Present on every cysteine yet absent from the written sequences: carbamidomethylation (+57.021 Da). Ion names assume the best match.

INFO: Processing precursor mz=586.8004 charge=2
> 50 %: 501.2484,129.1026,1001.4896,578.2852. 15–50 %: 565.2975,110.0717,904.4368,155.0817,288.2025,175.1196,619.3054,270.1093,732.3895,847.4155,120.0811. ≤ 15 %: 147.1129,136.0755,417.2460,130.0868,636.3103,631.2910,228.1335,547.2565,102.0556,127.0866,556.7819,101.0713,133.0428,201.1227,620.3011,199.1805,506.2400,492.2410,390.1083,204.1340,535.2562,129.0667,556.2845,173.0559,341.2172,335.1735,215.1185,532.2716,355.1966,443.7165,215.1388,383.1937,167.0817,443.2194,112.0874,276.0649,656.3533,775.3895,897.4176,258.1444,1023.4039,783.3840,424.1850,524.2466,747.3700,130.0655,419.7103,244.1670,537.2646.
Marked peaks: {"y1 +R": 175.1196, "y2 +L": 288.2025, "y3 +E": 417.2460, "y4 +D": 532.2716, "y5 +S": 619.3054, "y6 +L": 732.3895, "y7 +D": 847.4155, "y8 +G": 904.4368, "y9 +P": 1001.4896, "y9 2+": 501.2484, "y8-H2O 2+": 443.7165, "y9-H2O 2+": 492.2410, "b4-NH3": 424.1850, "b5-NH3": 537.2646, "p-NH3 2+": 578.2852, "int PG-CO": 127.0866, "int PG": 155.0817, "int GD": 173.0559, "int LS": 201.1227, "int PGD": 270.1093, "int PGDL": 383.1937, "Imm-E": 102.0556, "Imm-R-NH3": 112.0874}
Interpretation: (carb)-KPGDLSDELR
Confidence in the match: 99%
Close rivals: none
Molecular formula: C48H81N15O19
Error: +2.5 ppm
Bond coverage: 9 of 9
Protein: Splicing factor 3B subunit 2 (SF3B2, Q13435)
Order taken from the database: none

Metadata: The sample is from Homo sapiens. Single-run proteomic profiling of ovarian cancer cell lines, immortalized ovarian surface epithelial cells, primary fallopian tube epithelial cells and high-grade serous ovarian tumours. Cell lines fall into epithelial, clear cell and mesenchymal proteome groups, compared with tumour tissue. Experimental condition: material: cell line; strain: TOV112DR. Peptides were generated by digestion with trypsin. The method of fragmentation was HCD.